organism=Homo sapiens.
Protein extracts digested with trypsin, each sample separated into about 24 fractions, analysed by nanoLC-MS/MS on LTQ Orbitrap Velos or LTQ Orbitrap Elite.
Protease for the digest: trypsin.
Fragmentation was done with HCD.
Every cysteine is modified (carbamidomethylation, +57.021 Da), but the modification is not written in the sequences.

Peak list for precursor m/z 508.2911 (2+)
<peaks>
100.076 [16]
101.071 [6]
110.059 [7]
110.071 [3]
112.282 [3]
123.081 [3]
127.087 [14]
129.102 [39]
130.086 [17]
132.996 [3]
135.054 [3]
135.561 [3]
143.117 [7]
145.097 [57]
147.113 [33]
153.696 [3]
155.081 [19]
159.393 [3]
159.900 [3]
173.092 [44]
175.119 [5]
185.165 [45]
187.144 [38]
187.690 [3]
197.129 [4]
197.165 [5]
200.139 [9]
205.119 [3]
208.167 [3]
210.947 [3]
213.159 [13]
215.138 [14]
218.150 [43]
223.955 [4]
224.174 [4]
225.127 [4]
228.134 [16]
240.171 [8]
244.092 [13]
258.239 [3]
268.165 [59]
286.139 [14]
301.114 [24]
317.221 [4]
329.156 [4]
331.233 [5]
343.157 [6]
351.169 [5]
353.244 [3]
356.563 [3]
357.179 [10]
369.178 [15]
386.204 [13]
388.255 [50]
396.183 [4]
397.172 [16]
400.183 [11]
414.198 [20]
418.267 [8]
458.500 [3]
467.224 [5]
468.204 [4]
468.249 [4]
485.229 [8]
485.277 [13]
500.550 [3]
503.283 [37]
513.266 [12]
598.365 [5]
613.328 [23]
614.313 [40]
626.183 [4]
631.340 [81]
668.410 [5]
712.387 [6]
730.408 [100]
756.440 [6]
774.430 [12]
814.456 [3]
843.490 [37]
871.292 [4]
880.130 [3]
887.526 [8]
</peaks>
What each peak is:
101.071 → immonium Q
129.102 → y1-H2O+
130.086 → y1-NH3+
145.097 → a2+
147.113 → y1+
155.081 → b2-H2O+
173.092 → b2+
185.165 → int. LV-CO
187.144 → int. TL-CO
197.129 → int. TL-H2O
200.139 → y2-H2O+
213.159 → int. LV
215.138 → int. TL
218.150 → y2+
228.134 → int. VQ
244.092 → int. QD
268.165 → b3-H2O+
286.139 → int. DGI
301.114 → int. QDG
331.233 → y3+
357.179 → int. DGIA
388.255 → y4+
400.183 → int. VQDG
414.198 → int. QDGI
503.283 → y5+
613.328 → y6-H2O+
614.313 → y6-NH3+
631.340 → y6+
730.408 → y7+
843.490 → y8+
Plausible peptides:
- ATLVQDGIAK: confident
Chemical formula: C44H78N12O15 | Theoretical neutral mass: 1014.5710 Da | Precursor mass error: -3.3 ppm | Explained intensity: 75% | Bonds covered: 8 of 9 | Protein: Butyrophilin subfamily 1 member A1 (BTN1A1, Q13410) | Species: Homo sapiens